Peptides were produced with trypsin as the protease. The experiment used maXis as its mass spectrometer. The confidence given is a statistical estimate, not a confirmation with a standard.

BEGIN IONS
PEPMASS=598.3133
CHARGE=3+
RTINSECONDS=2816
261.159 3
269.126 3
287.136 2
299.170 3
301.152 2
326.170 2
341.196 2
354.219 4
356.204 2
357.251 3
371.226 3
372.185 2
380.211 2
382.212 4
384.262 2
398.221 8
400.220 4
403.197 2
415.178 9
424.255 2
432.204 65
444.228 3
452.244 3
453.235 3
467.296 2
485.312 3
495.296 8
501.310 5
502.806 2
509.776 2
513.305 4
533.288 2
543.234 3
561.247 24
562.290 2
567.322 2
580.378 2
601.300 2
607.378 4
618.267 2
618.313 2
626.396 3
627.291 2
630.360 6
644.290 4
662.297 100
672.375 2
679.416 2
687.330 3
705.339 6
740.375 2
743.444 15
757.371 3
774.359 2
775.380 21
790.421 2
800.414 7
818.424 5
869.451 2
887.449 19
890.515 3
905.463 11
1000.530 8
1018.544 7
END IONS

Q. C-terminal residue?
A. Arginine [R].

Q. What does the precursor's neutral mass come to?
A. 1791.918 Da, obtained as 3 × (m/z − 1.00728).

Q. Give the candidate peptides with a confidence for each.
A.
1. IFHYGSISLITEPC[Carbamidomethyl]R: 99%

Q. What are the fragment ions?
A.
662.297 y5
432.204 y3
561.247 y4
775.380 y6
887.449 b8-H2O
905.463 b8
415.178 y3-NH3
1000.530 b9-H2O
398.221 b3
1018.544 b9
800.414 b7-H2O
705.339 b6
818.424 b7
644.290 y5-H2O
444.228 b8-H2O(2+)
543.234 y4-H2O
453.235 b8(2+)
687.330 b6-H2O
757.371 y6-H2O
261.159 b2
618.313 b5
509.776 b9(2+)
380.211 b3-H2O

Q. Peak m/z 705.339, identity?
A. m/z 705.339 is assigned as b6, that is, the first 6 residues (IFHYGS), charge 1+.

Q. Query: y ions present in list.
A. y3, y4, y5 and y6.

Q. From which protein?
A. fructokinase (LOC123418376, A0A8I6WER7), residues 146 to 160; the same sequence is also encoded elsewhere (other genes: 3).